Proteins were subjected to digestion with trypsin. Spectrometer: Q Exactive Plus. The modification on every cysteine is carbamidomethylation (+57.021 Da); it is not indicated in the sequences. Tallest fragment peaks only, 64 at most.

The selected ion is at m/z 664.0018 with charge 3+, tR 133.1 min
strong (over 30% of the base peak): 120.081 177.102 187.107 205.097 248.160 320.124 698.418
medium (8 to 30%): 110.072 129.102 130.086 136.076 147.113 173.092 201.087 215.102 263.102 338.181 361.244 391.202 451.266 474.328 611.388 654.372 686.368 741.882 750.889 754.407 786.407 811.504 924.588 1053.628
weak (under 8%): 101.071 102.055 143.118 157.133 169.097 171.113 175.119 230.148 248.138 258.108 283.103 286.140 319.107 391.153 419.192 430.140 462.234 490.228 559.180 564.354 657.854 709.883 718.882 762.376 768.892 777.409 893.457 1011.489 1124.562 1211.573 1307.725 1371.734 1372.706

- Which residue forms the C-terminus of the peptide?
  Lysine, K.

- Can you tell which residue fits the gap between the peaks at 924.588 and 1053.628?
  A gap of 129.040 fits glutamate (E), residue mass 129.043.

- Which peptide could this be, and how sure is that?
  GFDVAEGGGM(ox)ELISHIITK
Conf.: confident

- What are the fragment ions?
  102.055  Imm-E
110.072  Imm-H
120.081  Imm-F
129.102  y1-H2O
130.086  y1-NH3
143.118  int. VA-CO
147.113  y1
171.113  int. VA
173.092  int. AE-CO
177.102  a2
187.107  int. DV-CO
201.087  int. AE
205.097  b2
215.102  int. DV
230.148  y2-H2O
248.160  y2
258.108  int. AEG
263.102  int. FD
286.140  int. DVA
319.107  int. GGGM(ox)
320.124  b3
338.181  int. ISH
361.244  y3
419.192  b4
451.266  int. LISH
462.234  a5
474.328  y4
490.228  b5
611.388  y5
654.372  y13-CH4SO++
657.854  y12++
686.368  y13++
698.418  y6
741.882  y14-H2O++
750.889  y14++
754.407  y15-CH4SO++
777.409  y15-H2O++
786.407  y15++
811.504  y7
893.457  y17++
924.588  y8
1053.628  y9
1307.725  y13-CH4SO
1371.734  y13

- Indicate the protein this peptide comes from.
  Glycerol-3-phosphate dehydrogenase [NAD(+)] (5571293, A0A1S4EZ75), residues 122 to 140 (shared; other genes: 1).

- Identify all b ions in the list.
  b2, b3, b4 and b5.

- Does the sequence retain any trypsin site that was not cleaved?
  The peptide contains none.